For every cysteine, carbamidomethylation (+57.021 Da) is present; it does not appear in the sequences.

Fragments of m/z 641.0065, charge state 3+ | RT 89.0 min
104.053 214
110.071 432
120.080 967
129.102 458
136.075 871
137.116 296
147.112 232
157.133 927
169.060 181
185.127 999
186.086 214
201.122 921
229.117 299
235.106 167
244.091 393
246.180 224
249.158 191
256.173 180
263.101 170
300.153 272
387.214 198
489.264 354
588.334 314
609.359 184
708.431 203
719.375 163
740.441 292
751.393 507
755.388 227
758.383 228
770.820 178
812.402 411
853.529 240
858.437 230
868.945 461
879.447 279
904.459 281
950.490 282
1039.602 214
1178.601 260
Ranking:
- LALDAMKDLAQYVNEVK | 99%
Modifications: none
Formula: C85H141N21O27S
Mass error: -2.6 ppm
Explained intensity: 66%
Cleavages seen: 13 of 16
Neutral mass: 1919.998 Da
Order not fixed by the main ion series: D4-A5, M6-K7, N14-E15
Assigned peaks: imm M 104.053, y1-H2O 129.102, imm Y 136.075, y1 147.112, a2 157.133, b2 185.127, int LD-CO 201.122, int LD 229.117, int NE 244.091, y2 246.180, int ALD 300.153, y4 489.264, y5 588.334, y12^2 719.375, y6 751.393, y14^2 812.402, b8 858.437, y15^2 868.945, y7 879.447, y16^2 904.459, y8 950.490, y10 1178.601

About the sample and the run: The sample under study is from Homo sapiens. The sample: extract: whole proteome; method: triplex SILAC (light/medium/heavy), basic reversed-phase fractionation, Q Exactive; silac mix: light lenalidomide 1 uM, medium lenalidomide 10 uM, heavy DMSO; fraction: 23. Proteolytic enzyme: trypsin. Tandem mass spectra were obtained by HCD.